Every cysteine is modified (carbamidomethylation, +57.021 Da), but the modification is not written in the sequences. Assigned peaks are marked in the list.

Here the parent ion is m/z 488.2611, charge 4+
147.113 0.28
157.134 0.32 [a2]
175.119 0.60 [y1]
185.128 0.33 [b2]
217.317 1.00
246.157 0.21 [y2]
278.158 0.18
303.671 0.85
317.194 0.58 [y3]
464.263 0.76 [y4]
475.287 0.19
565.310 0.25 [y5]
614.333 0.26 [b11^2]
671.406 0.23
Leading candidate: ALVLHAEHELNASTFAAR (prob. 90%)
Mods: none | Theoretical neutral mass: 1949.0119 Da | Error: +1.7 ppm | Matched intensity: 55% | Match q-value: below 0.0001 | Source protein: Citrate synthase (citZ, Q59939) | Taxon: Streptococcus mutans

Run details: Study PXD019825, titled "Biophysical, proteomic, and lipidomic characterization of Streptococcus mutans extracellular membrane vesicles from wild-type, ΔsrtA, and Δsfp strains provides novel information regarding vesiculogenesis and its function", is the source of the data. Sample: Streptococcus mutans serotype C. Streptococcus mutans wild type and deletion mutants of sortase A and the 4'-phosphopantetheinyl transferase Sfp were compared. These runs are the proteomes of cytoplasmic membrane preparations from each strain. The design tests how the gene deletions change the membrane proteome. Sample details: material: cytoplasmic membrane; medium: Terleckyj defined medium; genotype: wild type. Digest: trypsin. Acquisition instrument: Q Exactive HF.